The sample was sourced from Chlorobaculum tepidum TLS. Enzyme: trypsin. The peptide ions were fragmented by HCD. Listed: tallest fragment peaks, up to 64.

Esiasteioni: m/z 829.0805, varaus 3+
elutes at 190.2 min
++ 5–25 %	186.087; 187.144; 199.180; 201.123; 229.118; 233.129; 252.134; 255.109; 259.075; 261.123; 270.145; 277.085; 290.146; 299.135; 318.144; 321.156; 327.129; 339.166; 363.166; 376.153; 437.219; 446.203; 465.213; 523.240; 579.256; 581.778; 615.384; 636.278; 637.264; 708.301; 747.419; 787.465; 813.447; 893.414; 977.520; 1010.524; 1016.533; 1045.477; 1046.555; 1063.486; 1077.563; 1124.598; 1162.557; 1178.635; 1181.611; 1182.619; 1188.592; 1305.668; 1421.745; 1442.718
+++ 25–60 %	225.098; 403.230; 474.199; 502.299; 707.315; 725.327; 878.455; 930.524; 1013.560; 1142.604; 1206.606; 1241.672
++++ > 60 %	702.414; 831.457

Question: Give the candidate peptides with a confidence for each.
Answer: QGSAFYAPATSVVEM[Oxidation]VESIVLDR
Confidence: 0.99
Competing matches: nothing close

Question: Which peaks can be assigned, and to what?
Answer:
y7 831.457
y6 702.414
y10-CH4SO 1142.604
y8 930.524
y11-CH4SO 1241.672
y4 502.299
y9-CH4SO 1013.560
y3 403.230
b7 725.327
b7-H2O 707.315
b5-NH3 474.199
y10 1206.606
internal VE 229.118
b11-H2O 1063.486
internal PAT 270.145
y9 1077.563
y11 1305.668
y2 290.146
internal VEM[Oxidation] 376.153
internal PAT-H2O 252.134
b4-NH3 327.129
internal GSAF 363.166
internal EM[Oxidation]-H2O 259.075
internal EM[Oxidation] 277.085
internal SI 201.123
b7-NH3 708.301
b12-H2O 1162.557
b9 893.414
y5 615.384
b2 186.087
b3-H2O 255.109
y10-H2O 1188.592
b6-NH3 637.264
y7-H2O 813.447
b6-H2O 636.278